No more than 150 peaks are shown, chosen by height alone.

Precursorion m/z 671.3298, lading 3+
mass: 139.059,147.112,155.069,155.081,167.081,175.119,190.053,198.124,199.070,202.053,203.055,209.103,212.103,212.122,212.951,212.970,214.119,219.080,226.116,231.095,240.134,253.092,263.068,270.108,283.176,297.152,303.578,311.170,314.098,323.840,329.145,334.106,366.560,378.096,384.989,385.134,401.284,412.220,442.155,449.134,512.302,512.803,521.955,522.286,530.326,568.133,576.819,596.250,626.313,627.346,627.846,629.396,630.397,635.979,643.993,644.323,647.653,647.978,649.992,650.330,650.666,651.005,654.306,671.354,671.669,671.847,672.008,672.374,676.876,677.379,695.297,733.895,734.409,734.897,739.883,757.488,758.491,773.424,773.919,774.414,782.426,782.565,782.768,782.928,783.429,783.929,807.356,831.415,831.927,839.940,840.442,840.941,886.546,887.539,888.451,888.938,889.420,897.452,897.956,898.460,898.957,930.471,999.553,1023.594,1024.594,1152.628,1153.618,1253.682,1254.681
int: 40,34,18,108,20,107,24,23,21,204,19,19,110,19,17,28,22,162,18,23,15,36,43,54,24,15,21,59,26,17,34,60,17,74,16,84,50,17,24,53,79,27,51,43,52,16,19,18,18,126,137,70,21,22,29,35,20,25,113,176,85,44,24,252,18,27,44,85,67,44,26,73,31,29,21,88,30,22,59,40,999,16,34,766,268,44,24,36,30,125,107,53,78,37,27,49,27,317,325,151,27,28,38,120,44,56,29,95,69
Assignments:
y1 +R: 175.119
y3 +LL: 401.284
y4 +E: 530.326
y5 +V: 629.396
y6 +K: 757.488
y7 +E: 886.546
y8 +H: 1023.594
y8++: 512.302
y9 +E: 1152.628
y9++: 576.819
y10 +T: 1253.682
y10++: 627.346
y11++ +V: 676.876
y12++ +N: 733.895
y13++ +P: 782.426
y14++ +D: 839.940
y15++ +D: 897.452
y16+++ +M[Oxidation]: 647.653
b2 +AM[Oxidation]: 219.080
b3 +D: 334.106
b4 +D: 449.134
y13-H2O++: 773.424
y13-NH3++: 773.919
y14-NH3++: 831.415
y15-H2O++: 888.451
y15-NH3++: 888.938
b2-CH4SO: 155.081
b3-CH4SO: 270.108
b4-CH4SO: 385.134
b7-CH4SO: 695.297
prec-CH4SO+++: 649.992
int PN: 212.103
int NV: 214.119
int TE: 231.095
int M[Oxidation]D: 263.068
int PNV: 311.170
int M[Oxidation]DD: 378.096
int PNVT: 412.220
int DDPN: 442.155
y8++ 13C: 512.803
y10++ 13C: 627.846
y5 13C: 630.397
prec-CH4SO+++ 13C: 650.330
prec-CH4SO+++ 13C2: 650.666
prec-CH4SO+++ 13C3: 651.005
y11++ 13C: 677.379
y6 13C: 758.491
y13-NH3++ 13C: 774.414
y13++ 13C: 782.928
y13++ 13C2: 783.429
y13++ 13C3: 783.929
y14++ 13C: 840.442
y14++ 13C2: 840.941
y15++ 13C: 897.956
y15++ 13C2: 898.460
y15++ 13C3: 898.957
y8 13C: 1024.594
y10 13C: 1254.681
Candidates:
1. AM[Oxidation]DDPNVTEHEKVELLR 99%
PTMs: oxidation on M2; Elemental formula: C84H138N24O31S; Precursor error: -0.2 ppm; Share of listed intensity explained: 78%; Bond coverage: 15 of 16; Stretches of unproven order: none

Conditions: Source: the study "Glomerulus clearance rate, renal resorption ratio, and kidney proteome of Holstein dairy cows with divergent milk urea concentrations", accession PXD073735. The sample analysed here came from Bos taurus. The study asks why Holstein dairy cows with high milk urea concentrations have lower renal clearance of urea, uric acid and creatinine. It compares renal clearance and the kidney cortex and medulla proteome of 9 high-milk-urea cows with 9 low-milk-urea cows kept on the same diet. Experimental condition: strain: German Holstein; material: kidney cortex and medulla; medium: total mixed ration, 15% crude protein. Protease: trypsin. The instrument in this experiment was Q Exactive HF.